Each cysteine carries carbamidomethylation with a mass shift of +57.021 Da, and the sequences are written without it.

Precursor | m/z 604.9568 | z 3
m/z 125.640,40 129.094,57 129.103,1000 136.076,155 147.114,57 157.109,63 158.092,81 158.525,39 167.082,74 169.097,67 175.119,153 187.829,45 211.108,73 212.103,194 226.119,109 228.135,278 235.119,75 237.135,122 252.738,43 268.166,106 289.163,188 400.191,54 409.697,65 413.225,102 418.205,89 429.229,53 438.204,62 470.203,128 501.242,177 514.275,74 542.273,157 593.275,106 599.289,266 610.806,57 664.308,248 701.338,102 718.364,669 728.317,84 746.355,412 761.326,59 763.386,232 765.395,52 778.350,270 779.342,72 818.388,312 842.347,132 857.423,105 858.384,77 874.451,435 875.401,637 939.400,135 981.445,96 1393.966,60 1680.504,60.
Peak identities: 136.076 imm(Y), 157.109 y1-H2O+, 158.092 y1-NH3+, 175.119 y1+, 289.163 y2+, 400.191 y3-H2O+, 413.225 b3+, 418.205 y3+, 438.204 y7-CH4SO++, 470.203 y7++, 501.242 y4-CH4SO+, 514.275 a4+, 542.273 b4+, 599.289 b5+, 664.308 y5-CH4SO+, 718.364 a6+, 746.355 b6+, 778.350 y6-CH4SO+, 842.347 y6+, 857.423 b7-NH3+, 874.451 b7+, 875.401 y7-CH4SO+, 939.400 y7+
Best candidate: RQQEGFKPNYM(ox)ENR (almost certain, 99%)
Mass error: +6.2 ppm
Intensity explained: 55%
Bonds covered: 9 of 13
Order not fixed by the main ion series: R1-Q3, N9-M11

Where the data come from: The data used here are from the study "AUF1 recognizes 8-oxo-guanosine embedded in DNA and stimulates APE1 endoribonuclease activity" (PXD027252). Species: Homo sapiens. The sample: treatment: bait: dsDNA with 8-oxo-riboG. Proteolytic enzyme: trypsin. Fragment spectra were generated by HCD and measured on Q Exactive.